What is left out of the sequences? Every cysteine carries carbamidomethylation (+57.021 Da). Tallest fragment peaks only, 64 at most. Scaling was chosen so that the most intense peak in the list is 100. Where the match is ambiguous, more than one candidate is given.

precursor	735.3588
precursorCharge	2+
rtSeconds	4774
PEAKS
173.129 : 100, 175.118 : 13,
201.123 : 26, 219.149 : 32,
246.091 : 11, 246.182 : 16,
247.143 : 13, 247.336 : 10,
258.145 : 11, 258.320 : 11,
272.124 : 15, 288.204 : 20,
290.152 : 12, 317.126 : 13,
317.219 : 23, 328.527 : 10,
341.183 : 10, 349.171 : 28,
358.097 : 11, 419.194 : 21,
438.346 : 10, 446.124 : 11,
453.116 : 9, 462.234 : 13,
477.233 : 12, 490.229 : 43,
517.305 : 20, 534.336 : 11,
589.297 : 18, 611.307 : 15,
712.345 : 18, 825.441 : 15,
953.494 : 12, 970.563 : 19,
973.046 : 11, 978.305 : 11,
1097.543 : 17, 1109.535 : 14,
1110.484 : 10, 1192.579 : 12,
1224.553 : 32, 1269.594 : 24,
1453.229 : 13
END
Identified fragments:
349.171	y3
611.307	y5
712.345	y6
825.441	y7
953.494	y8
1097.543	y10
1269.594	y12
201.123	b2
258.145	b3
173.129	a2
What it could be:
* SLGDGSQITYVSDK	99%
Mods: none | Molecular formula: C62H100N16O25 | Monoisotopic mass: 1468.7046 Da | Precursor error: -1.0 ppm | Bonds covered: 8 of 13 | Observed mass: 1468.703 Da | Peptide ends: one end was not made by the enzyme

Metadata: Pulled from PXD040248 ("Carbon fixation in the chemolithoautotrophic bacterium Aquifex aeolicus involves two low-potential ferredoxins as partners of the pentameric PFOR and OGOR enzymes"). The sample was obtained from Aquifex aeolicus. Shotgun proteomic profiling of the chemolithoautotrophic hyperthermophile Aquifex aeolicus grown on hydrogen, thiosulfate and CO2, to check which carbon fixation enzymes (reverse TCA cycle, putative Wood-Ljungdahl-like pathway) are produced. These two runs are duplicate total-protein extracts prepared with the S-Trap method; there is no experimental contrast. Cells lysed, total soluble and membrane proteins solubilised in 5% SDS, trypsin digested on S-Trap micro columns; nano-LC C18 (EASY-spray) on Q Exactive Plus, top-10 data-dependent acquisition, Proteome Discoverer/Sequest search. Conditions of this sample: strain: VF5; material: cells; medium: SME mineral medium with thiosulfate under H2/CO2; time: late exponential phase; extract: total protein extract (5% SDS), S-Trap digestion. Enzymatic digestion was performed using trypsin. Fragmentation was carried out by HCD.